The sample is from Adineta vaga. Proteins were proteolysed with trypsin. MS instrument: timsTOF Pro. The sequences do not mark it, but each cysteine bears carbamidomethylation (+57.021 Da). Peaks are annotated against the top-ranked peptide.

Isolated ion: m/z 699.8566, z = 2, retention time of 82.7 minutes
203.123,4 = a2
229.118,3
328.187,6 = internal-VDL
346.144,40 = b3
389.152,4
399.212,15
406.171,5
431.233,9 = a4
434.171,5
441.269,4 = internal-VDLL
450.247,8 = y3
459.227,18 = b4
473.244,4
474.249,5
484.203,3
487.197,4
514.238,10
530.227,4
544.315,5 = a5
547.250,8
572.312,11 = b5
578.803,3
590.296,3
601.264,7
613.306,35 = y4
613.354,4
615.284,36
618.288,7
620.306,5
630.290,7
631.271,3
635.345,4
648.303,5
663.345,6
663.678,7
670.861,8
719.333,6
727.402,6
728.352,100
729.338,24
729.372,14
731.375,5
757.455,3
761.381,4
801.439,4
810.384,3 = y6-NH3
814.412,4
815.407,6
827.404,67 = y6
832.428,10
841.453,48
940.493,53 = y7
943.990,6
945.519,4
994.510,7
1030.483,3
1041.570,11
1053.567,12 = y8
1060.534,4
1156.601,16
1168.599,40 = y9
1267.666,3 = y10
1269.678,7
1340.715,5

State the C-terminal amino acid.
Arginine [R].

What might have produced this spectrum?
MVDLLVDYFQR, probability 0.99

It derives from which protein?
RAVE complex protein Rav1 C-terminal domain-containing protein (EDS130_LOCUS35295, A0A815K3V5, Adineta ricciae), residues 1418 to 1428 (other genes whose proteins hold it: 11).

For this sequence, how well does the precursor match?
Error in ppm: -1.9 (calculated m/z 699.8579).

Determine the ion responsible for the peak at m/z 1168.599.
The signal at m/z 1168.599 corresponds to y9, namely the last 9 residues (DLLVDYFQR), charge 1+.